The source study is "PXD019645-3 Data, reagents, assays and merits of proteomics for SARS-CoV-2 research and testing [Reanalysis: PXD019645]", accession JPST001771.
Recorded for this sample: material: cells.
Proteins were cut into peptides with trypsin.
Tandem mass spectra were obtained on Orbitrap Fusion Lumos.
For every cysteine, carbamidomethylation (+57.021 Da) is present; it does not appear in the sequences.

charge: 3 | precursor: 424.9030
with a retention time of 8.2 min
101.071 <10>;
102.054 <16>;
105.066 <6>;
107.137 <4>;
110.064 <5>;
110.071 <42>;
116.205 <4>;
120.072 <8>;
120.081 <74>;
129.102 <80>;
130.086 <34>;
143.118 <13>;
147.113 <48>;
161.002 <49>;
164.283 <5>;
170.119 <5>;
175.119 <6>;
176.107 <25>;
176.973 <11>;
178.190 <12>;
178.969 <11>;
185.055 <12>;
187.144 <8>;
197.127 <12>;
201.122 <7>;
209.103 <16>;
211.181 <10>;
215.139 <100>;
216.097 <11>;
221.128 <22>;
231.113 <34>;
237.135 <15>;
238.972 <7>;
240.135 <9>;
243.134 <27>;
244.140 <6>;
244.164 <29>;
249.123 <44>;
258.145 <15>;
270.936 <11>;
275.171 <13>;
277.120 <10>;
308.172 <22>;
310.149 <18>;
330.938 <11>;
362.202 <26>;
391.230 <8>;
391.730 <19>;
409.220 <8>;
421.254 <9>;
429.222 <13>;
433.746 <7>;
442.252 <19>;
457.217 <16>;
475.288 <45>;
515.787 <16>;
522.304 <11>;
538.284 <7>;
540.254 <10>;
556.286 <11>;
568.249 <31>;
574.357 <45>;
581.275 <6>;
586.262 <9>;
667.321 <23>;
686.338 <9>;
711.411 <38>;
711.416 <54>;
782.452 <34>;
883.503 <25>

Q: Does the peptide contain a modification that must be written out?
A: No, there is none to report.

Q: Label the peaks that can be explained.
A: y1 +K at 147.113; y2 +Q at 275.171; y3 +S at 362.202; y4 +L at 475.288; y5 +V at 574.357; y6 +H at 711.416; y7 +A at 782.452; y7++ at 391.730; y8 +T at 883.503; y8++ at 442.252; y9++ +F at 515.787; b2 +LE at 243.134; y1-H2O at 129.102; y1-NH3 at 130.086; y2-NH3 at 258.145; y8-NH3++ at 433.746; a2 at 215.139; internal LS at 201.122; internal AH at 209.103; internal SQ at 216.097; internal FT-CO at 221.128; internal FT-H2O at 231.113; internal HV at 237.135; internal FT at 249.123; internal EF at 277.120; internal AHV at 308.172; internal TAH at 310.149; internal TAHV at 409.220; internal AHVL at 421.254; internal FTAH at 457.217; Q immonium at 101.071; E immonium at 102.054; H immonium at 110.071; F immonium at 120.081

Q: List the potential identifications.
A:
#1 LEFTAHVLSQK (99%)